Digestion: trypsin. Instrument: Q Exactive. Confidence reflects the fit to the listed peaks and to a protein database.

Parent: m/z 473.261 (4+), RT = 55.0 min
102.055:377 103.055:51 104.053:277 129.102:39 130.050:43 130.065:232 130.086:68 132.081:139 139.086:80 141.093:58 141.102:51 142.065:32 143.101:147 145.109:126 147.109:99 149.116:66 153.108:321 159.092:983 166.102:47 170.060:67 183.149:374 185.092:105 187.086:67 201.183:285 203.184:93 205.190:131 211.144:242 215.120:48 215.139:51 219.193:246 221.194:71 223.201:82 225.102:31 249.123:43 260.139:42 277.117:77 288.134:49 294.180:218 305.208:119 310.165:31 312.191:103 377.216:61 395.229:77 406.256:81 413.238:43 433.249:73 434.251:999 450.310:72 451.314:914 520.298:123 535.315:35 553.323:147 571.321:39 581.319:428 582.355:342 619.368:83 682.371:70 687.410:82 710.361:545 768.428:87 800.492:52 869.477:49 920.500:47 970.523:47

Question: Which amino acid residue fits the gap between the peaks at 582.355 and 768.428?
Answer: For a gap of 186.073, the match is tryptophan (W), with residue mass 186.079.

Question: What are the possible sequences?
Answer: (itraq8)-EFEPLTTWMK(itraq8) [near certain]

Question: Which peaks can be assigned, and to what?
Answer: 102.055 Imm-E | 104.053 Imm-M | 159.092 Imm-W | 183.149 int. PL-CO | 211.144 int. PL | 215.139 int. LT | 249.123 int. FE-CO | 260.139 int. TW-CO | 277.117 int. FE | 288.134 int. TW | 294.180 int. PLT-H2O | 305.208 whole tag | 312.191 int. PLT | 406.256 a1 | 413.238 int. PLTT | 434.251 b1 | 451.314 y1 | 553.323 a2 | 581.319 b2 | 582.355 y2 | 682.371 a3 | 710.361 b3 | 768.428 y3 | 869.477 y4 | 920.500 b5 | 970.523 y5

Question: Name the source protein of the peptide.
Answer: Endoplasmin (Hsp90, D2KQI8), residues 615 to 624.

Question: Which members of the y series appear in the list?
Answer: y1, y2, y3, y4 and y5.

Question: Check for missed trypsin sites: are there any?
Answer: Count: 0.

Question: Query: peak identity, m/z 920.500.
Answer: Assignment for m/z 920.500: b5, i.e. the first 5 residues (EFEPL), charge 1+.